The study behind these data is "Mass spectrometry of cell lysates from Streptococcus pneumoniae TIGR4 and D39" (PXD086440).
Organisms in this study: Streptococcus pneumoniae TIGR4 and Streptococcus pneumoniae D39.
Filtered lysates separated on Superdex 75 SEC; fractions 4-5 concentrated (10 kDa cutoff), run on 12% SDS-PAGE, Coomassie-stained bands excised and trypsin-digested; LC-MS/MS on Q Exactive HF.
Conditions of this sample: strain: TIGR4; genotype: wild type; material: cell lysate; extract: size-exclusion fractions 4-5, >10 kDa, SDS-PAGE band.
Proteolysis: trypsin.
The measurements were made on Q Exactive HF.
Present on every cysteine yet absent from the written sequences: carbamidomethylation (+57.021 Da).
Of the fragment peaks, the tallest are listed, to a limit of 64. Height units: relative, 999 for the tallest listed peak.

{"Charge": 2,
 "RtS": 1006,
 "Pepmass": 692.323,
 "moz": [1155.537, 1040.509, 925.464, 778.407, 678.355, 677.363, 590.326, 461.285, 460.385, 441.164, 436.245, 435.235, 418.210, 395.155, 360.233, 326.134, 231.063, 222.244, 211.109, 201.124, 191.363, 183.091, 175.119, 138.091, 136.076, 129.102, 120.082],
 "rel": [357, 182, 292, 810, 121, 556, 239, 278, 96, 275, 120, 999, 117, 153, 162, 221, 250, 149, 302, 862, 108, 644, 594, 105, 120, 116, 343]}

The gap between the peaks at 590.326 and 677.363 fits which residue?
Between the peaks lies a gap of 87.037, matching serine (S), for which the residue mass is 87.032.

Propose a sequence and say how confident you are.
EVDDFTSETGKR
Assignment confidence: 99%

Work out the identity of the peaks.
a2 201.124
y7 778.407
y1 175.119
y6 677.363
y10 1155.537
immonium F 120.082
b2-H2O 211.109
y8 925.464
y4 461.285
b4-H2O 441.164
int DD 231.063
y5 590.326
b3-H2O 326.134
y9 1040.509
y3 360.233